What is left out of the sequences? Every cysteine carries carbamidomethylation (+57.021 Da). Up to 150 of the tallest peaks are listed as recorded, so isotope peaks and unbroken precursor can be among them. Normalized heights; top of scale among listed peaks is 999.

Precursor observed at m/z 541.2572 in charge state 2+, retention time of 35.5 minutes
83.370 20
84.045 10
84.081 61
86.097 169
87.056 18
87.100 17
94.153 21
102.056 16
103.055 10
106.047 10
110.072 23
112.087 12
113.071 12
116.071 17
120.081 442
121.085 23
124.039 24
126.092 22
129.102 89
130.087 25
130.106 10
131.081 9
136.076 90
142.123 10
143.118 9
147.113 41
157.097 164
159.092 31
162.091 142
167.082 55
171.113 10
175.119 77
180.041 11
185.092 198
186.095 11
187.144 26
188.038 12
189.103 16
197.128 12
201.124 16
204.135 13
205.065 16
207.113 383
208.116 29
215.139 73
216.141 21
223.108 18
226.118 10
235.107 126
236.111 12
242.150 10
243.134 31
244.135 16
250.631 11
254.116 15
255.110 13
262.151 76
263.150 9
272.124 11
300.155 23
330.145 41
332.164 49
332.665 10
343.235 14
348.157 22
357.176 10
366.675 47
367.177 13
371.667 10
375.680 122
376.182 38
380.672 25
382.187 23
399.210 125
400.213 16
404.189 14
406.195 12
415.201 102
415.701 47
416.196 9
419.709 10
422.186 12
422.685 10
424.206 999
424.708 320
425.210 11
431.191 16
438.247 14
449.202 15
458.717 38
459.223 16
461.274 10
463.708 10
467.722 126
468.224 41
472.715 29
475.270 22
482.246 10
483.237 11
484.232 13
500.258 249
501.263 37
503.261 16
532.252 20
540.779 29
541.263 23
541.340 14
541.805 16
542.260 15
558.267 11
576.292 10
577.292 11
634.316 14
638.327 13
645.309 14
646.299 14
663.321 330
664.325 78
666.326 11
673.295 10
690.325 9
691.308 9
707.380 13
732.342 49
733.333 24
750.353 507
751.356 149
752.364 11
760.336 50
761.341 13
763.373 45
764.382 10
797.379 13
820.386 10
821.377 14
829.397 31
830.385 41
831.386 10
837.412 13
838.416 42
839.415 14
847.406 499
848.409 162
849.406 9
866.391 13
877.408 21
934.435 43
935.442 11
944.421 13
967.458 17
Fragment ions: 175.119 (y(1)), 262.151 (y(2)), 399.210 (y(3)), 500.258 (y(4)), 250.631 (y(4)^2+), 663.321 (y(5)), 750.353 (y(6)), 375.680 (y(6)^2+), 847.406 (y(7)), 424.206 (y(7)^2+), 934.435 (y(8)), 467.722 (y(8)^2+), 235.107 (b(2)), 332.164 (b(3)), 382.187 (y(3)-NH3), 482.246 (y(4)-H2O), 645.309 (y(5)-H2O), 646.299 (y(5)-NH3), 732.342 (y(6)-H2O), 733.333 (y(6)-NH3), 366.675 (y(6)-H2O^2+), 829.397 (y(7)-H2O), 830.385 (y(7)-NH3), 415.201 (y(7)-H2O^2+), 458.717 (y(8)-H2O^2+), 207.113 (a(2)), 532.252 (parent-H2O^2+), 157.097 (int. SP-CO), 167.082 (int. SP-H2O), 185.092 (int. SP), 254.116 (int. SPS-H2O), 272.124 (int. SPS), 330.145 (int. PSY-H2O), 348.157 (int. PSY), 449.202 (int. PSYT), 673.295 (int. PSYTHS), 110.072 (imm. H), 112.087 (imm. R-NH3), 120.081 (imm. F), 136.076 (imm. Y), 121.085 (imm. F isotope), 186.095 (int. SP isotope), 208.116 (a(2) isotope), 236.111 (b(2) isotope), 367.177 (y(6)-H2O^2+ isotope), 376.182 (y(6)^2+ isotope), 400.213 (y(3) isotope), 415.701 (y(7)-H2O^2+ isotope), 424.708 (y(7)^2+ isotope), 425.210 (y(7)^2+ 2nd isotope), 459.223 (y(8)-H2O^2+ isotope), 468.224 (y(8)^2+ isotope), 501.263 (y(4) isotope), 664.325 (y(5) isotope), 751.356 (y(6) isotope), 752.364 (y(6) 2nd isotope), 831.386 (y(7)-NH3 isotope), 848.409 (y(7) isotope), 849.406 (y(7) 2nd isotope), 935.442 (y(8) isotope)
Peptide matches:
1. FSPSYTHSR: almost certain
Chemical formula: C48H68N14O15
Monoisotopic mass: 1080.4989 Da
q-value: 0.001
Source protein: Outer membrane protein (PBR_0732, D8DT53)
Protein positions: 487-495
Precursor neutral mass: 1080.500 Da
Residues the ladder does not order: none

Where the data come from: organism=Segatella baroniae B14. Experimental condition: strain: B14; material: cells; medium: M2-B. Digestion enzyme: trypsin. Spectra were recorded on Q Exactive HF using HCD fragmentation.